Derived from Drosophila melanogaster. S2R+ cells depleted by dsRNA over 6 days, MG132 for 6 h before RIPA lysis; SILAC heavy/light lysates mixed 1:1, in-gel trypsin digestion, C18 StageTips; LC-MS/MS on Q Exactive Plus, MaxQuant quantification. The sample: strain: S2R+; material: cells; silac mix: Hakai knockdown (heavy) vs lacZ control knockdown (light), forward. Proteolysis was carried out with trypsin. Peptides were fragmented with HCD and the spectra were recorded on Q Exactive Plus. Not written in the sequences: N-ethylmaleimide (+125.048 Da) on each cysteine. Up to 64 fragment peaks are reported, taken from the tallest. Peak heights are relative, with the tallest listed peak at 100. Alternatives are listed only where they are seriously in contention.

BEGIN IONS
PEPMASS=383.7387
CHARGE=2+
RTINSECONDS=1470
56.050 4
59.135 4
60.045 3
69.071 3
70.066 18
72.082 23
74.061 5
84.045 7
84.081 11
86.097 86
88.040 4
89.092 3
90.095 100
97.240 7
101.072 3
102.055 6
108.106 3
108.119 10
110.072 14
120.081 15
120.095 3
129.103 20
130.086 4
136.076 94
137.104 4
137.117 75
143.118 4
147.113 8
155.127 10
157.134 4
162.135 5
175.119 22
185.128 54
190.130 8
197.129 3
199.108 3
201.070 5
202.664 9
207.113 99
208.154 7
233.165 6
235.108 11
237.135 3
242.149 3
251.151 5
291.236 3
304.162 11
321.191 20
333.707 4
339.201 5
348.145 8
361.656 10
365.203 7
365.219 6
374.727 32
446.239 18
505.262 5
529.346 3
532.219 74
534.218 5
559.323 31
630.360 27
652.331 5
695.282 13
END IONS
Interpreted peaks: 86.097 = L/I immonium, 185.128 = y(1), 559.323 = y(5), 630.360 = y(6), 446.239 = y(4), 120.081 = F immonium, 208.154 = b(2), 242.149 = y(2)
Rank 1: K(+8)ALGFGR(+10)
Conf.: 0.99
Chemical formula: C22[13C]12H57N5[15N]6O8
Intensity explained: 22%
Protein's organism: Drosophila melanogaster
Measured neutral mass: 765.463 Da